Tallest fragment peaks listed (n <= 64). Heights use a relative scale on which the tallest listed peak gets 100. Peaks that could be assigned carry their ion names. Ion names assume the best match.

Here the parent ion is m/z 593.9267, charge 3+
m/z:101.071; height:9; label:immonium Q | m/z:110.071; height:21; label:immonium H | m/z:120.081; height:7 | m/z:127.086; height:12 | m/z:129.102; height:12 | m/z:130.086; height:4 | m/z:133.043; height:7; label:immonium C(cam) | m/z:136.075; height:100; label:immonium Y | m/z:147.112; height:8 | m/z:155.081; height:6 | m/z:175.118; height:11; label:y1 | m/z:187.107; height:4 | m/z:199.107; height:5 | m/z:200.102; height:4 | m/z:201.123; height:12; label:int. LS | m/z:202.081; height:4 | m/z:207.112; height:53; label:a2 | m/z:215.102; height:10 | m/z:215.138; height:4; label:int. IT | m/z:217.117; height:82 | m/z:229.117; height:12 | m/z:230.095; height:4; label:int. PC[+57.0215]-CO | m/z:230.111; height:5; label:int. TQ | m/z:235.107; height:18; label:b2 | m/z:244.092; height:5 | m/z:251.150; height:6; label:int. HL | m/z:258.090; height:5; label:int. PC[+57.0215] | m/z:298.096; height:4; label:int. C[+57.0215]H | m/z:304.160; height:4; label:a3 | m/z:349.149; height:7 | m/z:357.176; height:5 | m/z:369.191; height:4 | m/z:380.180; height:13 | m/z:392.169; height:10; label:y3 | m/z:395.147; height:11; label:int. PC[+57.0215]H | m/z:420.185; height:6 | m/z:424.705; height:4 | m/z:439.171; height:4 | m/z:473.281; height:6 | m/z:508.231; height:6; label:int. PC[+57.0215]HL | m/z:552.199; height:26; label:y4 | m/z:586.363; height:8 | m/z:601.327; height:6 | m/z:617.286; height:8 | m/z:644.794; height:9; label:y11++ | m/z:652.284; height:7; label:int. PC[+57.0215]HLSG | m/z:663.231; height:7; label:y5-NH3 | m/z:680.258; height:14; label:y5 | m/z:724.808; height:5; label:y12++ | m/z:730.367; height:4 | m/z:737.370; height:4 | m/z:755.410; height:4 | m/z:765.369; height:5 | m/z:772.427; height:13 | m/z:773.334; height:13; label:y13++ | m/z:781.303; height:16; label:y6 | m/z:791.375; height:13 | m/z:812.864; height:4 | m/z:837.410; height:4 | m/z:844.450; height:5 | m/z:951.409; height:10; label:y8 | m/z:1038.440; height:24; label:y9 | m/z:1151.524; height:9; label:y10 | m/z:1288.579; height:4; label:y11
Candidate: YAPC[+57.0215]HLSGITQC[+57.0215]GC[+57.0215]R, very high, 99%
Calculated monoisotopic mass: 1778.7651 Da | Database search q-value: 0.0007 | Measured neutral mass: 1778.758 Da | Stretches of unproven order: Y1-A2, G8-I9, G13-C14

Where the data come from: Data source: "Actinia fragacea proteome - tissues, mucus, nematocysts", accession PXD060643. Organism(s): Actinia fragacea. Experimental condition: extract: SDT buffer protein extract, trypsin digest. Proteins were subjected to digestion with trypsin. Fragmentation was carried out by HCD, with Q Exactive HF as the instrument.